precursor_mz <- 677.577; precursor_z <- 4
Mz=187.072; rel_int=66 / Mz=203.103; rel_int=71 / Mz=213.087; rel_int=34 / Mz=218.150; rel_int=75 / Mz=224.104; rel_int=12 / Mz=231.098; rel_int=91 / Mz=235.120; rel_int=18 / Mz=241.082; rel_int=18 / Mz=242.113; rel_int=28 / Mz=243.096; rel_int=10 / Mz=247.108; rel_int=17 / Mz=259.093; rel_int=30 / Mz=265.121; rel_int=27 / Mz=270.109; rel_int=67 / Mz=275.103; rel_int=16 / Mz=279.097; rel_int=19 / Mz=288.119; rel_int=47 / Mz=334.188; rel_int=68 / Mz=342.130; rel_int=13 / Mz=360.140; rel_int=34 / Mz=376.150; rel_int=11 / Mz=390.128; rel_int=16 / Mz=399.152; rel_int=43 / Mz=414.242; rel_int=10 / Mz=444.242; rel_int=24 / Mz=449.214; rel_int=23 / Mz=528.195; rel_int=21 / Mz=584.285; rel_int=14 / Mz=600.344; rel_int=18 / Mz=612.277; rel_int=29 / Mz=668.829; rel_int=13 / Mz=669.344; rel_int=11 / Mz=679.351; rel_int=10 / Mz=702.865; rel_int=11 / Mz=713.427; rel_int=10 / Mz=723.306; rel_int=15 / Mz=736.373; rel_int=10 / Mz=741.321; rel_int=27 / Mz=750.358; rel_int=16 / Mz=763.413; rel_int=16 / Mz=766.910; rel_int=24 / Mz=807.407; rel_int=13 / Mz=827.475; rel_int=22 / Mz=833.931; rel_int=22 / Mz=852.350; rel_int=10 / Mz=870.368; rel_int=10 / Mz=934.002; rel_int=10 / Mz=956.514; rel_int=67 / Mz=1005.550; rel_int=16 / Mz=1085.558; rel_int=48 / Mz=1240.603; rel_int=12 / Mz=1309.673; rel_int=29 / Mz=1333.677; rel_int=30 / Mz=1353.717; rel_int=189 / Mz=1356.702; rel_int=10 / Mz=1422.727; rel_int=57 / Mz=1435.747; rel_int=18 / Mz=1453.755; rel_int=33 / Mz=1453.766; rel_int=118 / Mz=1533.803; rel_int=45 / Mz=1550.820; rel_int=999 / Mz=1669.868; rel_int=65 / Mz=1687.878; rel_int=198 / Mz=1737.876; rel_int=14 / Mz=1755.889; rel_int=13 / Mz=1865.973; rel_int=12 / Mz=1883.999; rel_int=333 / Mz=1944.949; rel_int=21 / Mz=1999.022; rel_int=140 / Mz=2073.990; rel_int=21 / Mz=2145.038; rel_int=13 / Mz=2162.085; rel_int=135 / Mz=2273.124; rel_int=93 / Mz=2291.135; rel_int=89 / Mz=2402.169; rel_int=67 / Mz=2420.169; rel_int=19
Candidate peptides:
1) DATEEYDPVHPPGTLEENLRPEAK [almost certain]
Modifications: none
Formula: C117H179N31O43
Monoisotopic mass: 2706.2773 Da
Explained intensity: 80%
Bonds covered: 17 of 23
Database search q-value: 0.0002
Protein's organism: Verticillium dahliae
Neutral mass: 2706.279 Da
Residues the ladder does not order: D1-A2, P8-V9, G13-L15, P21-E22, A23-K24
Fragment ions:
m/z 187.072: b2
m/z 203.103: int. TE-CO
m/z 213.087: int. DP
m/z 218.150: y2
m/z 231.098: int. TE
m/z 235.120: int. HP
m/z 241.082: int. EE-H2O
m/z 259.093: int. EE
m/z 270.109: b3-H2O
m/z 279.097: int. YD
m/z 288.119: b3
m/z 334.188: int. PVH
m/z 342.130: int. TEE-H2O
m/z 360.140: int. TEE
m/z 376.150: int. YDP
m/z 399.152: b4-H2O
m/z 414.242: y7++
m/z 444.242: y4
m/z 449.214: int. DPVH
m/z 528.195: b5-H2O
m/z 600.344: y5
m/z 713.427: y6
m/z 766.910: y14-H2O++
m/z 827.475: y7
m/z 956.514: y8
m/z 1085.558: y9
m/z 1356.702: y12
m/z 1435.747: y13-H2O
m/z 1453.766: y13
m/z 1533.803: y14-NH3
m/z 1550.820: y14
m/z 1669.868: y15-H2O
m/z 1687.878: y15
m/z 1865.973: y17-H2O
m/z 1883.999: y17
m/z 1999.022: y18
m/z 2162.085: y19
m/z 2273.124: y20-H2O
m/z 2291.135: y20
m/z 2402.169: y21-H2O
m/z 2420.169: y21

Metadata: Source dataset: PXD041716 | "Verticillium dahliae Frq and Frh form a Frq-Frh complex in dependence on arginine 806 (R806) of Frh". The sample originates from Verticillium dahliae JR2. Recorded for this sample: strain: JR2; material: mycelium; medium: simulated xylem medium; time: 2 days; extract: GFP pull-down eluate. Digestion: trypsin. Which instrument? Q Exactive HF. The software merged each recognised isotope cluster into one peak at charge 1.